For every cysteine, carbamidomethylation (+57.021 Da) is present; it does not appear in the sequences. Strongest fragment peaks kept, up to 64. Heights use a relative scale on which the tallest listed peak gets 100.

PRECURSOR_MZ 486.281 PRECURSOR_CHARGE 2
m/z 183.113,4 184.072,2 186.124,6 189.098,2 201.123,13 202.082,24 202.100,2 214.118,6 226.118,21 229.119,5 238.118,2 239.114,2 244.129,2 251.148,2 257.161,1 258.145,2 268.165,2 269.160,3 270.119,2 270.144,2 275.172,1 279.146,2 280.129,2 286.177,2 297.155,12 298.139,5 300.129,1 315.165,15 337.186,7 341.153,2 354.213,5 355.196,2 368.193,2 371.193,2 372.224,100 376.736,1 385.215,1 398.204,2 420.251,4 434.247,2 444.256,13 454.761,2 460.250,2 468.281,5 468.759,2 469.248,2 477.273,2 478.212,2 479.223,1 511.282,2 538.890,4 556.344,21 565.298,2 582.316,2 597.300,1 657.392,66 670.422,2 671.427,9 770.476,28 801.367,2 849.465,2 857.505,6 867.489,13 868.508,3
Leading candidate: NSLTALPQK
Match confidence: 0.99
Mods: none
Molecular formula: C42H74N12O14
Bonds covered: 6 of 8
Taxon: Homo sapiens
Stretches of unproven order: A5-L6, Q8-K9
What each peak is: int SL-H2O (183.113) | b2-H2O (184.072) | int SL (201.123) | b2 (202.082) | int PQ (226.118) | y2-H2O (257.161) | y2-NH3 (258.145) | int LTA-H2O (268.165) | y2 (275.172) | int LTA (286.177) | b3-H2O (297.155) | b3-NH3 (298.139) | b3 (315.165) | y3-H2O (354.213) | y3-NH3 (355.196) | y3 (372.224) | y7-H2O++ (376.736) | b4-H2O (398.204) | y8-H2O++ (420.251) | y4-NH3 (468.281) | p-H2O++ (477.273) | y5 (556.344) | y6 (657.392) | y7 (770.476) | y8 (857.505)

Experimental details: Sample: Homo sapiens. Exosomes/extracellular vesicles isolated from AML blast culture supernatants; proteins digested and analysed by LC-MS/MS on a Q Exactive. Sample conditions: material: exosomes (extracellular vesicles) from AML blasts; clinical group: acute myeloid leukemia; method: LC-MS/MS, Q Exactive. Digestion was done with trypsin. Note that fragmentation was by HCD.